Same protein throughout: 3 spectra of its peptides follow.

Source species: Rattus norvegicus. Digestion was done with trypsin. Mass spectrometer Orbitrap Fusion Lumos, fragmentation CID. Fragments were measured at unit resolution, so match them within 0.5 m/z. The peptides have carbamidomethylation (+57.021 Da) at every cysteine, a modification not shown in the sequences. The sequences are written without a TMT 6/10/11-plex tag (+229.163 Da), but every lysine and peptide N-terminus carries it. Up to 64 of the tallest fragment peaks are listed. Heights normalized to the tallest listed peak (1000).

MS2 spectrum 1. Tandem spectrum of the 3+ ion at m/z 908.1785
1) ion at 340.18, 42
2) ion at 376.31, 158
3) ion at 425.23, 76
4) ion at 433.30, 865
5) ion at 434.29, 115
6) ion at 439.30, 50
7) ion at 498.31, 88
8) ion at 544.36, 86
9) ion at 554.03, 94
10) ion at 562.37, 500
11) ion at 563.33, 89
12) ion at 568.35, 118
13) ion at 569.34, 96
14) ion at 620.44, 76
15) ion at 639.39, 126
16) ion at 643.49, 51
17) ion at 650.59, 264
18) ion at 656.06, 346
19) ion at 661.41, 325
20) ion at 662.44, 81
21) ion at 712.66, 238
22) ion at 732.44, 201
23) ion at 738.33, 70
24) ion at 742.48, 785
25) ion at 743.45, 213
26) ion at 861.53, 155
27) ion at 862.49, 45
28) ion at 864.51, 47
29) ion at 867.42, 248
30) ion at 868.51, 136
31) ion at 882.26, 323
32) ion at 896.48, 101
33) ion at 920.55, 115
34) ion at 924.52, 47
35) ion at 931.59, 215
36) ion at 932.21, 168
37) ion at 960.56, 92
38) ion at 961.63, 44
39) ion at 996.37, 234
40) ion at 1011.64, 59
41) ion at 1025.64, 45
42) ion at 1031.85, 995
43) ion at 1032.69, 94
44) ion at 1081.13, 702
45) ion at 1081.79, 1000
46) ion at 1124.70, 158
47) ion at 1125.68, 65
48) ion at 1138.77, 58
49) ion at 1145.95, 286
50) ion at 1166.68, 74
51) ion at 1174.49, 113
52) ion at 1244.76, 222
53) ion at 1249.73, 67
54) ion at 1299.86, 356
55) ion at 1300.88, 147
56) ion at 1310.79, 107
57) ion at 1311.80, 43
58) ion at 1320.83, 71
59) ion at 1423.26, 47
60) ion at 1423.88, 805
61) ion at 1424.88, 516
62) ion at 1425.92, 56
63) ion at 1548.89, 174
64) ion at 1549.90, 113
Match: QLDGVPATIDALPEIVEAVEGK
Assignment confidence: 99%
Lower-ranked matches: none found
Labelled peaks: 376.31 -> y1, 433.30 -> y2, 434.29 -> y2 isotope, 544.36 -> y3-H2O, 562.37 -> y3, 563.33 -> y3 isotope, 568.35 -> b3-H2O, 620.44 -> b10^2+, 650.59 -> y10^2+, 656.06 -> b11^2+, 661.41 -> y4, 662.44 -> y4 isotope, 712.66 -> b12^2+, 732.44 -> y5, 742.48 -> b5 or y12^2+, 861.53 -> y6, 862.49 -> y6 isotope, 882.26 -> b15^2+, 931.59 -> b16^2+, 960.56 -> y7, 961.63 -> y7 isotope, 996.37 -> b17^2+, 1011.64 -> b8, 1031.85 -> b18^2+, 1081.13 -> b19^2+, 1124.70 -> b9, 1125.68 -> b9 isotope, 1145.95 -> b20^2+, 1174.49 -> b21^2+ or y21-H2O^2+, 1299.86 -> y10, 1300.88 -> y10 isotope, 1310.79 -> b11, 1311.80 -> b11 isotope, 1423.88 -> b12, 1424.88 -> b12 isotope

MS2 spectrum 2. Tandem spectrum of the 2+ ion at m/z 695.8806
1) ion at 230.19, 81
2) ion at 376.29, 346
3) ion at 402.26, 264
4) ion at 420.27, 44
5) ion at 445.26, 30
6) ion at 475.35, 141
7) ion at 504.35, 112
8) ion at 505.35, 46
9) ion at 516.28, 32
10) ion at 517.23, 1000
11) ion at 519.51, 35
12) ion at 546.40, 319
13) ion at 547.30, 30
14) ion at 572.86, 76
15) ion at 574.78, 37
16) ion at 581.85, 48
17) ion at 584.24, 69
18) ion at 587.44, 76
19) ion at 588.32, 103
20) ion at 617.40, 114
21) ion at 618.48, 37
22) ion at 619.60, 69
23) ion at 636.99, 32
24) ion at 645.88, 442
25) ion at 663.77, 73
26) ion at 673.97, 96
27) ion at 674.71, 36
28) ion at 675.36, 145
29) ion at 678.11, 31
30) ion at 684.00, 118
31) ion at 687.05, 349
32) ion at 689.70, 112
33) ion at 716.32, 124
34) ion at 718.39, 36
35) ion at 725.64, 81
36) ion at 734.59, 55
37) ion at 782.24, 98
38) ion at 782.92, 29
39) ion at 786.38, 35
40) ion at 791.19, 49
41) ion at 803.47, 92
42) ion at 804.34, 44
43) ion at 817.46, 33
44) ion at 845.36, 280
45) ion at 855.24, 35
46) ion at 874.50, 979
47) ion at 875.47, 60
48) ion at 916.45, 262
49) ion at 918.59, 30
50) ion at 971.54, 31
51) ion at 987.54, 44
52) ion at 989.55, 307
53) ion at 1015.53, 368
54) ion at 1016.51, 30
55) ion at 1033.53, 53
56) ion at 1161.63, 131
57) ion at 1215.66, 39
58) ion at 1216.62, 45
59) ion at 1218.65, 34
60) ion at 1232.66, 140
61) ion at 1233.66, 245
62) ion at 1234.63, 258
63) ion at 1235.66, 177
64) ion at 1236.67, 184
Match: GDDAQEAVK
Assignment confidence: 99%
Lower-ranked matches: none found
Labelled peaks: 376.29 -> y1, 402.26 -> b2, 475.35 -> y2, 517.23 -> b3, 546.40 -> y3, 547.30 -> y3 isotope, 588.32 -> b4, 675.36 -> y4, 687.05 -> prec-H2O^2+, 716.32 -> b5, 786.38 -> y5-NH3, 803.47 -> y5, 804.34 -> y5 isotope, 817.46 -> a6, 845.36 -> b6, 874.50 -> y6, 875.47 -> y6 isotope, 916.45 -> b7, 971.54 -> y7-H2O, 987.54 -> a8, 989.55 -> y7, 1015.53 -> b8, 1016.51 -> b8 isotope

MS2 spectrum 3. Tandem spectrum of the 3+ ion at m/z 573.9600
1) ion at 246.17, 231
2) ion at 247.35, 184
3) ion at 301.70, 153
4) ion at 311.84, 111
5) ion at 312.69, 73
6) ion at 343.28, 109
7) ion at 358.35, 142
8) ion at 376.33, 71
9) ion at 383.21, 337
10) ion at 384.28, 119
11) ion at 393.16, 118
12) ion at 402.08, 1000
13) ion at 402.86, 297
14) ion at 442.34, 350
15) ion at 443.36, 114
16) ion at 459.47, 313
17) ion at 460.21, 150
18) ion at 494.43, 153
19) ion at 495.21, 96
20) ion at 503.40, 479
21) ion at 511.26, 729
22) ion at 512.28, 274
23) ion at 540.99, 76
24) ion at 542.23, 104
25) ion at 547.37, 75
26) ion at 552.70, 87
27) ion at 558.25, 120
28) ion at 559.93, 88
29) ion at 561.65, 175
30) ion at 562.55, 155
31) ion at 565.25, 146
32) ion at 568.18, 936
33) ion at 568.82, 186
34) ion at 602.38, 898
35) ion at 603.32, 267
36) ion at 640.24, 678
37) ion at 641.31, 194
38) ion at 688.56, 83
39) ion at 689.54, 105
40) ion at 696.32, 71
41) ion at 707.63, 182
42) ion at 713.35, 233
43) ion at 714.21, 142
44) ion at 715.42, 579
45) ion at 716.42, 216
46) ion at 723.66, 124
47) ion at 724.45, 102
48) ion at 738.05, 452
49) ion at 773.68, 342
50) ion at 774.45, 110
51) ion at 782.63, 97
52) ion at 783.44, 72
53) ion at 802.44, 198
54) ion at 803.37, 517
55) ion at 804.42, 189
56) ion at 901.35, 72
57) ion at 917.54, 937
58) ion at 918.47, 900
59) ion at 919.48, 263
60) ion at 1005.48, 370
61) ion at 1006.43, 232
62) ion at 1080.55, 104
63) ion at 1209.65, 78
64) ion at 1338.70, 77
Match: LVCISDYEQHAR
Assignment confidence: 99%
Lower-ranked matches: none found
Labelled peaks: 246.17 -> y2, 343.28 -> b1, 358.35 -> b4^2+, 383.21 -> y3, 384.28 -> y3 isotope, 402.08 -> y6^2+, 442.34 -> b2, 443.36 -> b2 isotope, 459.47 -> b6^2+, 503.40 -> y8^2+, 511.26 -> y4, 512.28 -> y4 isotope, 540.99 -> b7^2+, 559.93 -> y9^2+, 568.18 -> prec-H2O^3+, 602.38 -> b3, 603.32 -> b3 isotope, 640.24 -> y5, 641.31 -> y5 isotope, 689.54 -> y11^2+, 715.42 -> b4, 716.42 -> b4 isotope, 738.05 -> b10^2+, 773.68 -> b11^2+, 802.44 -> b5, 803.37 -> y6, 804.42 -> y6 isotope, 901.35 -> y7-NH3, 917.54 -> b6, 1005.48 -> y8, 1006.43 -> y8 isotope, 1080.55 -> b7, 1209.65 -> b8

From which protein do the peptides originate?
2-Hydroxyacid oxidase 1 (Hao1, B0BNF9).

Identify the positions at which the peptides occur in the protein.
LVCISDYEQHAR (5-16), GDDAQEAVK (241-249), QLDGVPATIDALPEIVEAVEGK (264-285).

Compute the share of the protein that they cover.
12% (43 of 370 residues).